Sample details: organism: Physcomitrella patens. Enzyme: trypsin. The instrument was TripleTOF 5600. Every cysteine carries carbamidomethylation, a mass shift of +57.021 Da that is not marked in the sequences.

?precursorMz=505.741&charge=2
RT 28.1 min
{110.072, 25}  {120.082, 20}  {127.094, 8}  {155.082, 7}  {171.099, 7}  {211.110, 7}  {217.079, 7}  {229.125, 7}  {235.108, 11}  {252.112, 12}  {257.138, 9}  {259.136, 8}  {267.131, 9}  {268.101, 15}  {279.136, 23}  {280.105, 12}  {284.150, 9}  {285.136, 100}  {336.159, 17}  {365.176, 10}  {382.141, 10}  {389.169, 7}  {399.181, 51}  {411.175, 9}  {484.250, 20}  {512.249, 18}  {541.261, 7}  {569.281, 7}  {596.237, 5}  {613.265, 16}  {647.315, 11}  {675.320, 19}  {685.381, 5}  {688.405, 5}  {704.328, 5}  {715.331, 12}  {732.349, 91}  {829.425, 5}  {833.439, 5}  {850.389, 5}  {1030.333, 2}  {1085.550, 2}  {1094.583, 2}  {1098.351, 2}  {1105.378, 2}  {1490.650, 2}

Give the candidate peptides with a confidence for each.
1. FHNIYGPY	0.90

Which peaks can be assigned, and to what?
110.072 imm H, 120.082 imm F, 155.082 internal GP, 252.112 internal HN, 257.138 a2, 267.131 b2-H2O, 279.136 y2, 285.136 b2, 336.159 y3, 399.181 b3, 675.320 b5, 715.331 b6-NH3, 732.349 b6

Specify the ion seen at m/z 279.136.
m/z 279.136 corresponds to y2, i.e. the last 2 residues (PY), charge 1+.

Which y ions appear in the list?
y2 and y3.

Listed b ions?
b2, b3, b5 and b6.